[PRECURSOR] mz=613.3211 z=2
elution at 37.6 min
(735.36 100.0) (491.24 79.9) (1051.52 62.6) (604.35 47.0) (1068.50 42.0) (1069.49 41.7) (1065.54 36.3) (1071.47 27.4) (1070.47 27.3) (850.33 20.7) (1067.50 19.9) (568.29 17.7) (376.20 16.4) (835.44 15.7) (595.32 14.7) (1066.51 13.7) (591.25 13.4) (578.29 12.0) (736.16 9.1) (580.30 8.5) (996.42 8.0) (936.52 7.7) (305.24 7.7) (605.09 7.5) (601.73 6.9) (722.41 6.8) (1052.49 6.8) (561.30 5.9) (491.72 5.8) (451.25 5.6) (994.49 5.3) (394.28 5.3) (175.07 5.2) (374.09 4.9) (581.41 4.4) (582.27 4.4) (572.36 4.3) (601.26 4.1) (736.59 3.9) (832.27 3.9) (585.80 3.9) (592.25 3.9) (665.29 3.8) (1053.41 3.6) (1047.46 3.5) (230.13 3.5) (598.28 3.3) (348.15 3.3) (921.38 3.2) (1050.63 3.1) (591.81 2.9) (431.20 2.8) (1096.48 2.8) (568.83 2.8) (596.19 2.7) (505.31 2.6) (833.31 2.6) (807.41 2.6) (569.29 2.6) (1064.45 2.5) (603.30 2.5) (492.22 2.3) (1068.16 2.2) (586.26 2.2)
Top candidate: [TMTpro]-ADSSGLTDR (prob. 0.99)
Molecular formula: C43[13C]7H85N13[15N]2O20
Calculated monoisotopic mass: 1224.6271 Da
Matched intensity: 50%
Cleavages seen: 8 of 8
Organism: Streptomyces formicae
Observed mass: 1224.628 Da
Stretches of unproven order: none
Peaks accounted for:
mz,ion
735.36,y7
491.24,b2
1051.52,b8
604.35,prec-H2O(2+)
850.33,y8
376.20,b1
835.44,b6
578.29,b3
936.52,b7
722.41,b5
1052.49,b8 isotope
561.30,y5
175.07,y1
374.09,y3-NH3
832.27,y8-H2O
665.29,b4
348.15,a1
807.41,a6

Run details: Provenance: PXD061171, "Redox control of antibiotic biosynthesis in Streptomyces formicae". Sampled organism(s): Streptomyces formicae. Sample conditions: material: whole-cell biomass; medium: SFM agar; time: 5 days growth. Peptides were generated by digestion with trypsin. Which instrument and fragmentation? Orbitrap Eclipse and CID. Expect fragment mass errors of up to 0.5 m/z.